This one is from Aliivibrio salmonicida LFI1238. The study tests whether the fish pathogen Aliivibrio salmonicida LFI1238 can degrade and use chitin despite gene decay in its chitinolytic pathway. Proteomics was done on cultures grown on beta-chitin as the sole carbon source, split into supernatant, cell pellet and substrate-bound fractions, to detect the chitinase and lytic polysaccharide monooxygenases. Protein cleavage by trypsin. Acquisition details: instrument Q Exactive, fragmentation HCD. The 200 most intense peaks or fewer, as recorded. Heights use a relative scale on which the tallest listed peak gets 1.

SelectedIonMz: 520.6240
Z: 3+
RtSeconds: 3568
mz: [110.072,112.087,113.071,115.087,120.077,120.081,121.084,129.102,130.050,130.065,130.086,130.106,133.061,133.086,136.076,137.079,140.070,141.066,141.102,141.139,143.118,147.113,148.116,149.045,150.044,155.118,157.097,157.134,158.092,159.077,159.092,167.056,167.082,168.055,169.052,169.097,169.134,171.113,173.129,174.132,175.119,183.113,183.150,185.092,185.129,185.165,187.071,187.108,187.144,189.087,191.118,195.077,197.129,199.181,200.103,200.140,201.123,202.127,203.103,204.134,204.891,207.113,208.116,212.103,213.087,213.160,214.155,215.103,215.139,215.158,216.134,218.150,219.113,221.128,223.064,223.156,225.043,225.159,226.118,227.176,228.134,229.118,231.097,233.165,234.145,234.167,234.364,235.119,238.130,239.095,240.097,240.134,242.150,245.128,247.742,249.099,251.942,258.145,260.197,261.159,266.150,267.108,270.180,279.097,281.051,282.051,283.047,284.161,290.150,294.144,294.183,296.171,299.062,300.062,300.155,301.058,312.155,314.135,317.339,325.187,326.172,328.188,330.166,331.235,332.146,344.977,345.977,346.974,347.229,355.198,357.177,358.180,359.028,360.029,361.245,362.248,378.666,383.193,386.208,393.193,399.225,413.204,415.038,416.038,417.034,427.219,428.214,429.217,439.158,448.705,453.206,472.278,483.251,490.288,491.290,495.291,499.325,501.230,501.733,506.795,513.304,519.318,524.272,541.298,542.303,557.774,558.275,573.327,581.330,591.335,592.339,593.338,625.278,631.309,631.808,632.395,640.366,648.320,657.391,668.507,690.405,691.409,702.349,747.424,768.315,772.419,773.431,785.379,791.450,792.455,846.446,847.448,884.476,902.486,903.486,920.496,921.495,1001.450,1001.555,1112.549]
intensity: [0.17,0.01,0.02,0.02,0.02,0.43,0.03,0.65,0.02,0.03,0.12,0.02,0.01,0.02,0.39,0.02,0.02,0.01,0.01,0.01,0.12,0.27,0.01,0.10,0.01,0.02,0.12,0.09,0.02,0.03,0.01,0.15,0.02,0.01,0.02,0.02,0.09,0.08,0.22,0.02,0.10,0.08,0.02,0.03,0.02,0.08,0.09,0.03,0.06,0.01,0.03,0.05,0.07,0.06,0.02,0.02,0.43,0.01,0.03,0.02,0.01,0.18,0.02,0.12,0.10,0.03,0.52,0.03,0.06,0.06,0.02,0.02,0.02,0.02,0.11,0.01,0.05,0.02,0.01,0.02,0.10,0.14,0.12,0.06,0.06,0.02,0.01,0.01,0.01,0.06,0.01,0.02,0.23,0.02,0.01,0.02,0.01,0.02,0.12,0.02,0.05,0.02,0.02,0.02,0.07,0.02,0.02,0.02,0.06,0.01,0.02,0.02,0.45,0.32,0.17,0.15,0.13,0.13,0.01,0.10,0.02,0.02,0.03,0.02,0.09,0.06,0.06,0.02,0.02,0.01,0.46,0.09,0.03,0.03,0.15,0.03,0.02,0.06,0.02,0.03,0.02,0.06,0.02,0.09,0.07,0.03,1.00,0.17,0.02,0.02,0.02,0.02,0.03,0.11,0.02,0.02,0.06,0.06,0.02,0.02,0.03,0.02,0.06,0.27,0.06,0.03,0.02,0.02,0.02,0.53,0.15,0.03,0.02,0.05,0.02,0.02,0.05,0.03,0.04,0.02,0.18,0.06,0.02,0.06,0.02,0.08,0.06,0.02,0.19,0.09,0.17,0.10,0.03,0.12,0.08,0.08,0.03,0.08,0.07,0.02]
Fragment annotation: 147.11 -> y1 +K, 260.20 -> y2 +L, 361.25 -> y3 +T, 490.29 -> y4 +E, 591.34 -> y5 +T, 296.17 -> y5(2+), 690.41 -> y6 +V, 791.45 -> y7 +T, 920.50 -> y8 +E, 242.15 -> b2 +[Carbamidomethyl]-AL, 357.18 -> b3 +D, 428.21 -> b4 +A, 541.30 -> b5 +L, 640.37 -> b6 +V, 129.10 -> y1-18, 130.09 -> y1-17, 472.28 -> y4-18, 573.33 -> y5-18, 902.49 -> y8-18, 1001.56 -> y9-18, 214.16 -> a2, 513.30 -> a5, 300.16 -> internal-LDA, 312.16 -> internal-VET-18, 314.14 -> internal-TET-18, 330.17 -> internal-VET, 332.15 -> internal-TET, 399.23 -> internal-DALV, 148.12 -> y1 M+1, 215.16 -> a2 M+1, 358.18 -> b3 M+1, 362.25 -> y3 M+1, 429.22 -> b4 M+1, 491.29 -> y4 M+1, 542.30 -> b5 M+1, 592.34 -> y5 M+1, 593.34 -> y5 M+2, 691.41 -> y6 M+1, 792.46 -> y7 M+1, 903.49 -> y8-18 M+1, 921.50 -> y8 M+1
Candidate: [Carbamidomethyl]-ALDALVETVTETLK
Match probability: 75%
Precursor neutral mass: 1558.850 Da